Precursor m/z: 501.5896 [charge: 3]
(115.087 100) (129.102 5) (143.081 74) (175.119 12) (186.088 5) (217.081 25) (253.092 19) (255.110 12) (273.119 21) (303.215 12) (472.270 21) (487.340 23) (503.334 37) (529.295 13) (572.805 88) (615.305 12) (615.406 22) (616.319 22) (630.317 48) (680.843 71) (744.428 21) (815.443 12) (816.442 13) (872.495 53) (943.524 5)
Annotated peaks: a2 (115.09) | y1-H2O (129.10) | b2 (143.08) | internal-NA (186.09) | internal-TD (217.08) | internal-SNA-H2O (255.11) | internal-SNA (273.12) | y2 (303.22) | y9 2+ (472.27) | y4 (487.34) | y10 2+ (529.30) | y11 2+ (572.81) | y5 (615.41) | y12 2+ (630.32) | y13 2+ (680.84) | y6 (744.43) | y8 (872.50) | y9 (943.52)
ID: AATDSNAGAEQAIRK
Match probability: 99%
Not ruled out: none close
PTMs: none | Formula: C60H103N21O24 | Calculated monoisotopic mass: 1501.7485 Da | Precursor error: -1.0 ppm | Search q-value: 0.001 | From protein: Thiol:disulfide interchange protein (dsbC, Q88MU9) | Protein positions: 35-49 | Precursor neutral mass: 1501.747 Da | Order not fixed by the main ion series: G8-A9, A12-I13, R14-K15

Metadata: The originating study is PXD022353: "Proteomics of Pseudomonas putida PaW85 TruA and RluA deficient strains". Sampled organism(s): Pseudomonas putida KT2440. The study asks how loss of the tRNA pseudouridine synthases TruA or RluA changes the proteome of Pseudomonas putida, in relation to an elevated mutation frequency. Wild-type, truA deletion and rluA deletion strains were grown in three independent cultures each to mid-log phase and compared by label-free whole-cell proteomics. Conditions of this sample: strain: PaW85 (KT2440 isogenic); material: whole cells; genotype: rluA deletion; medium: M9 glucose + casamino acids; time: mid-log phase. Protease: trypsin. The spectra were recorded on LTQ Orbitrap XL.